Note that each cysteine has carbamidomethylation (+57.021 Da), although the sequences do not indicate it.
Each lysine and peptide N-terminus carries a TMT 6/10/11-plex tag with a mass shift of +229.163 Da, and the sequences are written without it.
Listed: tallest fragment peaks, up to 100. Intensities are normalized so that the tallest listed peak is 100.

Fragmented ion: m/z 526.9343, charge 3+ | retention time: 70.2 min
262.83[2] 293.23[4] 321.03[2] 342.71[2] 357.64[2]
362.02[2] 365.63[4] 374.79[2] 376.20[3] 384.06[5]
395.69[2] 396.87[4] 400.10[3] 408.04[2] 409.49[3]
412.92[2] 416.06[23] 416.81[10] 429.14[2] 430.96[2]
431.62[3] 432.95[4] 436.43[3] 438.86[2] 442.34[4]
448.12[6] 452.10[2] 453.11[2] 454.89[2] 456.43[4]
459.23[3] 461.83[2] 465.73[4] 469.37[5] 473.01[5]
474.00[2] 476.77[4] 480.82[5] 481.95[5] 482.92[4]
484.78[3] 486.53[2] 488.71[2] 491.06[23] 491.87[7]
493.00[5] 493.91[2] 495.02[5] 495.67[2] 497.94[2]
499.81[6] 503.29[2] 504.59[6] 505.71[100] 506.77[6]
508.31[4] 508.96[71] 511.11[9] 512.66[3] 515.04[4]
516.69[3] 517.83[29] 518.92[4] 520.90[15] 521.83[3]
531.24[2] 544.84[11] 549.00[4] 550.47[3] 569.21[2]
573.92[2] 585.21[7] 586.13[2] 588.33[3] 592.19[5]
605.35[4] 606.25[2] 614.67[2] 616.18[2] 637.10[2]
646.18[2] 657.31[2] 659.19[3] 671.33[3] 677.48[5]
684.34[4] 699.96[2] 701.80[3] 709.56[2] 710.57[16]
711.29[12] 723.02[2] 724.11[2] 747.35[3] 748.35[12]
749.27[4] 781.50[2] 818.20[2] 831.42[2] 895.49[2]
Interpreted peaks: 416.06 is y6++; 491.06 is a3+; 520.90 is precursor-H2O+++; 748.35 is b6+; 585.21 is y4+; 684.34 is y5+; 749.27 is b6+ iso1; 586.13 is y4+ iso1; 895.49 is b7+
Putative IDs:
1) STTSAAM(ox)VHCLR (confident)
Molecular formula: C61[13C]4H112N19[15N]O21S2
Calculated mass: 1577.7857 Da
Explained intensity: 15%
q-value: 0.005
Protein: Carboxylic ester hydrolase (rCG_44286, A6KD47)
Position in protein: 275-286
Organism: Rattus norvegicus

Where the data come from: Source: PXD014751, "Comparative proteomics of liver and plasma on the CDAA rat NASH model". Sample from Rattus norvegicus. Experimental condition: strain: Han Wistar (RjHan:WI); time: 12 weeks on diet; diet: CDAA and CSAA animals mixed in one TMT plex. Enzyme used for proteolysis: trypsin. Mass spectrometer: Orbitrap Fusion Lumos. Fragmentation method: CID. Expect fragment mass errors of up to 0.5 m/z.